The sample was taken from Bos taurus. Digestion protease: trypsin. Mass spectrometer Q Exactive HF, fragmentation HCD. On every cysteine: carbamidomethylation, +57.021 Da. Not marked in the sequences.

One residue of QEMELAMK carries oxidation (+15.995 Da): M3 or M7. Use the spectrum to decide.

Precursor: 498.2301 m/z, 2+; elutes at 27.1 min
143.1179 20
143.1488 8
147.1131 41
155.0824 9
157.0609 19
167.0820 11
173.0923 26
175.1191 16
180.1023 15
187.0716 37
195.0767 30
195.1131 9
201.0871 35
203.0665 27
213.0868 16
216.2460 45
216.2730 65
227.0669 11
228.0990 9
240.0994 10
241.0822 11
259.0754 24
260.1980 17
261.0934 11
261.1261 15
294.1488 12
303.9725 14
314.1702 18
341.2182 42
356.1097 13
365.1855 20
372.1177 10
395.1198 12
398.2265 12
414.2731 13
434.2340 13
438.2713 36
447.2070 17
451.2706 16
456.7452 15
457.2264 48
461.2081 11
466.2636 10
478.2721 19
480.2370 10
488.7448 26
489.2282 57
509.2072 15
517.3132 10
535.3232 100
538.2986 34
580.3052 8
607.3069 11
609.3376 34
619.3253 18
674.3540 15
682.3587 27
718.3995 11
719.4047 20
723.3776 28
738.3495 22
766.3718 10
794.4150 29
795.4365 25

The modification is assigned to M7: QEMELAM[Oxidation]K. y2 at 294.1488, y3 at 365.1855 and y4 at 478.2721: consistent with M7, not with M3.

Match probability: 0.99
Ions assigned:
- 147.1131: y1
- 294.1488: y2
- 365.1855: y3
- 478.2721: y4
- 607.3069: y5
- 738.3495: y6
- 414.2731: y4-CH4SO
- 674.3540: y6-CH4SO
- 240.0994: b2-H2O
- 241.0822: b2-NH3
- 372.1177: b3-NH3
- 489.2282: p-H2O^2
Likely interfering peptide: SDANASYLR (2+), giving y1 175.1191, b2 203.0665, y3 451.2706, y4 538.2986, y5 609.3376, y6 723.3776, y7 794.4150